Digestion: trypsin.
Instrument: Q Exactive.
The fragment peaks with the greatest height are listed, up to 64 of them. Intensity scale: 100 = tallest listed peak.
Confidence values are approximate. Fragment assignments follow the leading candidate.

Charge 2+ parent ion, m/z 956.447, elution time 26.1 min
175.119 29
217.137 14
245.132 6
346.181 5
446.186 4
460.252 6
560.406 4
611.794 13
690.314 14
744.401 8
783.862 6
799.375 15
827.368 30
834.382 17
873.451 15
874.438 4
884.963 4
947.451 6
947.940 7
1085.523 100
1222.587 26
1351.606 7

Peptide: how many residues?
17 amino acid residues.

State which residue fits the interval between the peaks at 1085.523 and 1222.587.
Gap 137.064: histidine (H), residue mass 137.059.

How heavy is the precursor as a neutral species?
1910.879 Da = 2 × (m/z − 1.00728).

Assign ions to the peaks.
y1 at 175.12; a2 at 217.14; b2 at 245.13; b3 at 346.18; TSQE internal at 446.19; y4 at 460.25; y11²⁺ at 611.79; b6 at 690.31; y7 at 744.40; y14²⁺ at 783.86; a7 at 799.38; b7 at 827.37; y15²⁺ at 834.38; y8 at 873.45; p-H2O²⁺ at 947.45; p-NH3²⁺ at 947.94; y10 at 1085.52; y11 at 1222.59

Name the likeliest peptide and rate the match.
MITSQEHPDEGQVAVDR 0.99

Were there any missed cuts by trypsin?
No missed sites.

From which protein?
Probable ATP-binding protein YbiT (MXAN_0622, Q1DEN3), residues 46 to 62.

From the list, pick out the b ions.
b2, b3, b6 and b7.